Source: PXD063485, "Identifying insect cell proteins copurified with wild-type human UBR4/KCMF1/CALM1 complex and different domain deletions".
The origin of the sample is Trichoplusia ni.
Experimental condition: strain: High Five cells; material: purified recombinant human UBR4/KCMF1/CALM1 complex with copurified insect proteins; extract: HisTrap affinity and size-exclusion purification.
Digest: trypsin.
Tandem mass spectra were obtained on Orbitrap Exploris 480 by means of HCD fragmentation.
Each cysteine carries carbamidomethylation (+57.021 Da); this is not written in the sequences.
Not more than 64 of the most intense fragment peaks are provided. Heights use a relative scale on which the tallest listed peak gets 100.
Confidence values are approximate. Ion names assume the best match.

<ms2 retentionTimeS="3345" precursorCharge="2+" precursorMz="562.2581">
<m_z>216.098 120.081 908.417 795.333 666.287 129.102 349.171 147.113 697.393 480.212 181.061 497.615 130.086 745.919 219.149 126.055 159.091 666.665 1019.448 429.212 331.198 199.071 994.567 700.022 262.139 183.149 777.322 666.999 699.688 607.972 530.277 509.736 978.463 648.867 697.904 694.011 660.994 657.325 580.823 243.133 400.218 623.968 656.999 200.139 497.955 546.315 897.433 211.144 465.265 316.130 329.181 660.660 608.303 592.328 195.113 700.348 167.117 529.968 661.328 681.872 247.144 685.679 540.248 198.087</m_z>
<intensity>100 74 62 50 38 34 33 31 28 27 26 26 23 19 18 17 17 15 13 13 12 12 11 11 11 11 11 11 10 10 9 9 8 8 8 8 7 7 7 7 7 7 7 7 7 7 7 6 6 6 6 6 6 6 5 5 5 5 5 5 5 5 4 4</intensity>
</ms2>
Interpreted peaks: y1 +K at 147.113, y2 +D at 262.139, y3 +S at 349.171, y4 +M at 480.212, y5 +W at 666.287, y6 +E at 795.333, y7 +I at 908.417, b2 +SQ at 216.098, b3 +I at 329.181, y1-H2O at 129.102, y1-NH3 at 130.086, y6-H2O at 777.322, y8-NH3 at 1019.448, y8-H2O^2 at 509.736, b2-H2O at 198.087, b2-NH3 at 199.071, int. IE at 243.133, int. EW at 316.130, int. IEW at 429.212, W immonium at 159.091
Putative peptide: SQIEWMSDK - near certain
Elemental formula: C48H74N12O17S
Calculated monoisotopic mass: 1122.5016 Da
Precursor error: +0.1 ppm
Matched intensity: 51%
Cleavages seen: 7 of 8
Organism: Trichoplusia ni
Measured neutral mass: 1122.502 Da